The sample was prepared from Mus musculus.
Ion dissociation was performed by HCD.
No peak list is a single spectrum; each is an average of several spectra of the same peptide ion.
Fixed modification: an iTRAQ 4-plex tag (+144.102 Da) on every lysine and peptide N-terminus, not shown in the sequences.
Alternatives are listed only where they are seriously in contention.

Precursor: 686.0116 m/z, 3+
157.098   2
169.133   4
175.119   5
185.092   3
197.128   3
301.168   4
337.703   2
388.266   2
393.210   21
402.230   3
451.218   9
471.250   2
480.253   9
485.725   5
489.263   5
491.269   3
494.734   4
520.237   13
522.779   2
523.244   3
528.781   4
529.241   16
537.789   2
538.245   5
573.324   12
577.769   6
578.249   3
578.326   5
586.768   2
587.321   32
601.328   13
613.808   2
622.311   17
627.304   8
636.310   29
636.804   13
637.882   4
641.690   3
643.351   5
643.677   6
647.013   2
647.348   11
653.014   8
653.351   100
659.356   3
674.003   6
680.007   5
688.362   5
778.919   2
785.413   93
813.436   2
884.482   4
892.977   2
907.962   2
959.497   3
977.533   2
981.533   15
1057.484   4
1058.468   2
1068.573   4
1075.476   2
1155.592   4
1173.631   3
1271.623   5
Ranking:
- TSS[Phospho]KESSPVPSPTLDR [65%]
- TS[Phospho]SKESSPVPSPTLDR [20%]
- T[Phospho]SSKESSPVPSPTLDR [15%]
The fragments leave the site open.
Source protein: Spectrin beta chain, non-erythrocytic 1 (Sptbn1, Q62261)
Fragment annotation under the best match: y1 at 175.119, y5 at 601.328, y5(2+) at 301.168, y6 at 688.362, y7 at 785.413, y7(2+) at 393.210, y8 at 884.482, y9 at 981.533, y9(2+) at 491.269, y10 at 1068.573, y11 at 1155.592, y13(2+) at 778.919, b5(2+) at 451.218, b6(2+) at 494.734, b7 at 1075.476, b7(2+) at 538.245, b8(2+) at 586.768, b9 at 1271.623, b9(2+) at 636.310, y14-98(2+) at 813.436, b4-98(2+) at 337.703, b5-98(2+) at 402.230, b6-18(2+) at 485.725, b7-98 at 977.533, b7-18 at 1057.484, b7-17 at 1058.468, b7-98(2+) at 489.263, b7-18(2+) at 529.241, b8-98(2+) at 537.789, b8-18(2+) at 577.769, b8-17(2+) at 578.249, b9-98 at 1173.631, b9-98(2+) at 587.321, b9-18(2+) at 627.304, precursor-98(3+) at 653.351, precursor-18(3+) at 680.007, internal-SP-28 at 157.098, internal-PV-28 at 169.133, internal-SP at 185.092, internal-PV at 197.128, b9(2+)+i at 636.804